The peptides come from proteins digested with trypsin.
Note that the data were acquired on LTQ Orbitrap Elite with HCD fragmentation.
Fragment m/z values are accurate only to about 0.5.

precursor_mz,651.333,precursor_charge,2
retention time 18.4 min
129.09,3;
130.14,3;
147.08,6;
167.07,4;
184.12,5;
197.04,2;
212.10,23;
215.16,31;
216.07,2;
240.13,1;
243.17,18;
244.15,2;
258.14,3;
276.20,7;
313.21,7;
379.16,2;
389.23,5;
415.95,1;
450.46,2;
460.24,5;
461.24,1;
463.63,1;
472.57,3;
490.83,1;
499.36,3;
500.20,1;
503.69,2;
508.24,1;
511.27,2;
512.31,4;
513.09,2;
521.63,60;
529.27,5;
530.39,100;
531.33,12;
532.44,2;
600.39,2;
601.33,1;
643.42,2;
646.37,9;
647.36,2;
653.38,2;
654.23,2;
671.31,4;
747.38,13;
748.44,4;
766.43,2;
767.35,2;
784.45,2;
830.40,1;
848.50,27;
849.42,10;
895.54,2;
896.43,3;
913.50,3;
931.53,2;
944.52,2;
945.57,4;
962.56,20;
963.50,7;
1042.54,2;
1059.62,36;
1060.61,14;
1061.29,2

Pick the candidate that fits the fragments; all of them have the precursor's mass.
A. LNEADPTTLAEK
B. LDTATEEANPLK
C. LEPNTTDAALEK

C; LEPNTTDAALEK. In terms of matched b and y ions, the counts are 4 for A, 4 for B and 13 for C.

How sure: 99%
Peaks accounted for: 129.09 y1-H2O, 130.14 y1-NH3, 147.08 y1, 215.16 a2, 243.17 b2, 258.14 y2-H2O, 276.20 y2, 389.23 y3, 460.24 y4, 461.24 y4 isotope, 530.39 y10 2+, 531.33 y5, 532.44 y5 isotope, 646.37 y6, 647.36 y6 isotope, 747.38 y7, 748.44 y7 isotope, 848.50 y8, 849.42 y8 isotope, 896.43 b9-NH3, 913.50 b9, 944.52 y9-H2O, 945.57 y9-NH3, 962.56 y9, 963.50 y9 isotope, 1042.54 y10-NH3, 1059.62 y10, 1060.61 y10 isotope